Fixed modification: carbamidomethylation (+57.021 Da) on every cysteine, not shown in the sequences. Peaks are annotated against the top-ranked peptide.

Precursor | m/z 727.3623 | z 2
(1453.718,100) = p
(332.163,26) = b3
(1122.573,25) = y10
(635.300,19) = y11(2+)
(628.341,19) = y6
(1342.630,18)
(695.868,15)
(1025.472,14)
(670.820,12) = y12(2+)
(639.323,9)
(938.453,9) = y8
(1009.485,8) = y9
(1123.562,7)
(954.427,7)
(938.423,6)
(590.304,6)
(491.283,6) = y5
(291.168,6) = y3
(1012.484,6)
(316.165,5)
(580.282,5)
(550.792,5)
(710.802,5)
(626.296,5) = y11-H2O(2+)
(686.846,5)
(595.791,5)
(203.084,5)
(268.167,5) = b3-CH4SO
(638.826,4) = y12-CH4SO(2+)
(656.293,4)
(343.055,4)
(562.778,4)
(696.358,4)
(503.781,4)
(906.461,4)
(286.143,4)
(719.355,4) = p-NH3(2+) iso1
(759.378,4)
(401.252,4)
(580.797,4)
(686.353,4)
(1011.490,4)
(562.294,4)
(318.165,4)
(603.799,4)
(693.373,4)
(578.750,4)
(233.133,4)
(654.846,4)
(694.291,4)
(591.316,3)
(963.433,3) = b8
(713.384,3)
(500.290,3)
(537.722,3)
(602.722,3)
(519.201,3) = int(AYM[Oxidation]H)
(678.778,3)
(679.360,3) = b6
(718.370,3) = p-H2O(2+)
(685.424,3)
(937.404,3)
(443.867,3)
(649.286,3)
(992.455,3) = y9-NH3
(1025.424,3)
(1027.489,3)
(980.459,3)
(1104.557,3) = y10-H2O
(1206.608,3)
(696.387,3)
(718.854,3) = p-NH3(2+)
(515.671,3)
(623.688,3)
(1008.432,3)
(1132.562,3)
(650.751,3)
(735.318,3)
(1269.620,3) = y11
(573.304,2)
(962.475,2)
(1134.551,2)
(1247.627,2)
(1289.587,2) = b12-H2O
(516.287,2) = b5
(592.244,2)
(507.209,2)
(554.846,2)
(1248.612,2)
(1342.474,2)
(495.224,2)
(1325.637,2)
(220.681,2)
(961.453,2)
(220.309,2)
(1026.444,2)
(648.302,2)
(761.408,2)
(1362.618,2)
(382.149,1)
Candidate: IAM[Oxidation]IAYM[Oxidation]HSLGSK [near certain]
Mass error: -0.3 ppm
Explained intensity: 47%
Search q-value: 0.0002
From protein: Cytochrome c2 (CCNA_03030, A0A0H3CC26)
Position in protein: 162-174
Organism: Caulobacter vibrioides

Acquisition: In terms of species, the sample is from Caulobacter vibrioides NA1000. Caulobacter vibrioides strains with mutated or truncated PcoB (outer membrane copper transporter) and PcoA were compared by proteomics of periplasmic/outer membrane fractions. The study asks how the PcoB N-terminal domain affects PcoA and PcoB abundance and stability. Experimental condition: strain: NA1000; medium: PYE. The digesting enzyme was trypsin. Instrument for these spectra: timsTOF Pro.